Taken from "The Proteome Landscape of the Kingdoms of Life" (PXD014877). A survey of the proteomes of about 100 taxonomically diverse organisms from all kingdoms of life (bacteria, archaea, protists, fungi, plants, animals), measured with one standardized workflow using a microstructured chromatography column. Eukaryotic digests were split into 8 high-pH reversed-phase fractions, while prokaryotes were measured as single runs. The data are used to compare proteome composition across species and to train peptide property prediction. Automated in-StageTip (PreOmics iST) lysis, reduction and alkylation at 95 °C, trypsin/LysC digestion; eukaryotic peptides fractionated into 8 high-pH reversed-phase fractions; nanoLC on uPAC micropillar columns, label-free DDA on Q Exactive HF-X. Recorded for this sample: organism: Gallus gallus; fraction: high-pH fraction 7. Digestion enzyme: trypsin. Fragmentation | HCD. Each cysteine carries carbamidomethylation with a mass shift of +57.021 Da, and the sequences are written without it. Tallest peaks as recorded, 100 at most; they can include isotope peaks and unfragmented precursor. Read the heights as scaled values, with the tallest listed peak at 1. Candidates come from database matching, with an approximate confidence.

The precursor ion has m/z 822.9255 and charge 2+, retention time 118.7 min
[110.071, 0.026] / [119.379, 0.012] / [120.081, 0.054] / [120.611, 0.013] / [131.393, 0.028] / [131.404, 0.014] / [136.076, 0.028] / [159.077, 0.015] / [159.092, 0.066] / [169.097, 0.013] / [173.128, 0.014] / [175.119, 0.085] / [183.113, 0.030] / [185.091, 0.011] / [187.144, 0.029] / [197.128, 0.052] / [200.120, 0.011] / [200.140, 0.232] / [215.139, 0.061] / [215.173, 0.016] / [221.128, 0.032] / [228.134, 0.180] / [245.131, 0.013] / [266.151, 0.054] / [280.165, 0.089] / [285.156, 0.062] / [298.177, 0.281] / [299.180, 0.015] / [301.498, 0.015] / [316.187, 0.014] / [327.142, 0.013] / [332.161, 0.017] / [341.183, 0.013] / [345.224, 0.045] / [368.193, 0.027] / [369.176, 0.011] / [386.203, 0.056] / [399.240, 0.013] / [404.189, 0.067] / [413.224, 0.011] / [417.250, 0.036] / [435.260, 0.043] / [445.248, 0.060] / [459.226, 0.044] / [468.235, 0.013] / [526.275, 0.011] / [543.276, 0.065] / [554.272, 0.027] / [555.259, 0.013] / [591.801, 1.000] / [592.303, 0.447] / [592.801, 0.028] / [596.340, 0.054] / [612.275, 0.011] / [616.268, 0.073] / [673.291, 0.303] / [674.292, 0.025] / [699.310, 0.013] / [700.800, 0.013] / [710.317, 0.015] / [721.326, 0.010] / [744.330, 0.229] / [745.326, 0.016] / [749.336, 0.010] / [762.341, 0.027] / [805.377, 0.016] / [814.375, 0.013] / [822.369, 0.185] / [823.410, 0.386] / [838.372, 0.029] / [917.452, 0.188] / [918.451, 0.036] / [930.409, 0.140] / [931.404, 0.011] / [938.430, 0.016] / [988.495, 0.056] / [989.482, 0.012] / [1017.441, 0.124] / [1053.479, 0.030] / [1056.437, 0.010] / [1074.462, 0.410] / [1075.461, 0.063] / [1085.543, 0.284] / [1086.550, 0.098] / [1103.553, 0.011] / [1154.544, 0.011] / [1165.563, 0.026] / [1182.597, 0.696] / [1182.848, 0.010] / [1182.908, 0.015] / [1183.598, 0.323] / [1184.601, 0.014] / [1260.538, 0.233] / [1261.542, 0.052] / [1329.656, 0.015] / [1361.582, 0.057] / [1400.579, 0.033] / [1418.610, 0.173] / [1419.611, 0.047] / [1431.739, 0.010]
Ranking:
  ITTFPPAPVTCDAVR [high, 99%]
PTMs: only the fixed ones | Chemical formula: C73H117N19O22S | Calculated monoisotopic mass: 1643.8341 Da | Precursor mass error: +1.4 ppm | Share of listed intensity explained: 50% | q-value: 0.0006 | Protein's organism: Gallus gallus | Measured neutral mass: 1643.836 Da | Order taken from the database: I1-T2, P8-V9, T10-D12, A13-V14
Identified fragments: 175.119 -> y1, 345.224 -> y3, 721.326 -> y6, 917.452 -> y8, 459.226 -> y8 2+, 988.495 -> y9, 1085.543 -> y10, 543.276 -> y10 2+, 1182.597 -> y11, 591.801 -> y11 2+, 1329.656 -> y12, 215.139 -> b2, 316.187 -> b3, 1165.563 -> y11-NH3, 197.128 -> b2-H2O, 298.177 -> b3-H2O, 445.248 -> b4-H2O, 187.144 -> a2, 169.097 -> internal PA, 245.131 -> internal FP, 266.151 -> internal PPA, 120.081 -> imm F, 299.180 -> b3-H2O isotope, 592.303 -> y11 2+ isotope, 592.801 -> y11 2+ 2nd isotope, 918.451 -> y8 isotope, 1086.550 -> y10 isotope, 1183.598 -> y11 isotope, 1184.601 -> y11 2nd isotope